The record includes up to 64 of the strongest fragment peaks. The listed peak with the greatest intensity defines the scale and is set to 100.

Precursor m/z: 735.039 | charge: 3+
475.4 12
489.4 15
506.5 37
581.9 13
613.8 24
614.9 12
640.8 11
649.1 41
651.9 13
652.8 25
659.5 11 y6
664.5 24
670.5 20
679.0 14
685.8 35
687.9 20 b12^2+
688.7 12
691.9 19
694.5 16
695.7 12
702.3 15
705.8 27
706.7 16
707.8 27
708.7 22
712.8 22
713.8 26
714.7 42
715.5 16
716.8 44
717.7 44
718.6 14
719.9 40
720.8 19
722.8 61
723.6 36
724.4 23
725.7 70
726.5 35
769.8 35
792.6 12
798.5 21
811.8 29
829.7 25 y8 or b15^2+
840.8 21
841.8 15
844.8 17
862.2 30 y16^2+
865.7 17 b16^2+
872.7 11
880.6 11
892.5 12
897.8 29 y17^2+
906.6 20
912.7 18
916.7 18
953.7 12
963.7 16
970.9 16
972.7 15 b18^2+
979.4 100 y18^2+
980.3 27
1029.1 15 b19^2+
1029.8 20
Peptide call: VFYATDKDETGM(ox)VANATLIK (0.90)
Modified residues: oxidation on M12
Monoisotopic mass: 2202.0878 Da
Intensity explained: 17%
Bonds covered: 8 of 19
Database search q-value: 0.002
Observed mass: 2202.095 Da

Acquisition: Sample species: Selaginella moellendorffii. Sample details: run type: fraction series; material: green tissue; extract: native protein extract, size exclusion chromatography; fraction: SEC fraction 20. The digesting enzyme was trypsin. Run on Orbitrap Fusion Lumos. Fragment masses are of low resolution, good to about 0.5 m/z.